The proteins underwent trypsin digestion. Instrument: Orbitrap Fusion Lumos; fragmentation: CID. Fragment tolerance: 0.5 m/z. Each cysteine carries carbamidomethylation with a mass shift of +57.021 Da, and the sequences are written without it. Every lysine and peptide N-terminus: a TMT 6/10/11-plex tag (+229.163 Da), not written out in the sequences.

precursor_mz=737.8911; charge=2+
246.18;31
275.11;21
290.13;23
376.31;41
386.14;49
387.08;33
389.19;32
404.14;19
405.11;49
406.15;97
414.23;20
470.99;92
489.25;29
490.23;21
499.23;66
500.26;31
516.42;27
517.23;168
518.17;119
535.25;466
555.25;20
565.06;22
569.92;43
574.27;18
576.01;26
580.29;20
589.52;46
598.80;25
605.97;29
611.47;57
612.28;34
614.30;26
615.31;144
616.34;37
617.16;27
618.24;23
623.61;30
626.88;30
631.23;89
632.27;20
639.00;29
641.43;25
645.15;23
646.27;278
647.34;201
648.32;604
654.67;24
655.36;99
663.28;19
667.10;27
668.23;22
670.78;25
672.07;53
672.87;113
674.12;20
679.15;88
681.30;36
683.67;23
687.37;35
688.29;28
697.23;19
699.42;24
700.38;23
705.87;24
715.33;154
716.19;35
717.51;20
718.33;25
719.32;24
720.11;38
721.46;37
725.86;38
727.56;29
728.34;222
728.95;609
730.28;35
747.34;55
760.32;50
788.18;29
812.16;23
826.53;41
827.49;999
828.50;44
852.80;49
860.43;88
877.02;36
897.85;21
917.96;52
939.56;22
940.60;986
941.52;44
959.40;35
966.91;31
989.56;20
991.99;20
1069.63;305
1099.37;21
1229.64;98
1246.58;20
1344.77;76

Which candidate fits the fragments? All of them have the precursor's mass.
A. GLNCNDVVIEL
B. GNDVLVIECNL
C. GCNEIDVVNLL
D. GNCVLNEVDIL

The answer is B.

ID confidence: firm
Peak annotations: 246.18 y2; 389.19 y3-NH3; 406.15 y3; 499.23 b3-NH3; 517.23 y4-H2O; 535.25 y4; 615.31 b4; 616.34 b4 13C; 631.23 y5-NH3; 632.27 y5-NH3 13C; 648.32 y5; 728.34 b5; 728.95 precursor-H2O^2; 747.34 y6; 827.49 b6; 828.50 b6 13C; 860.43 y7; 940.60 b7; 1069.63 b8; 1229.64 b9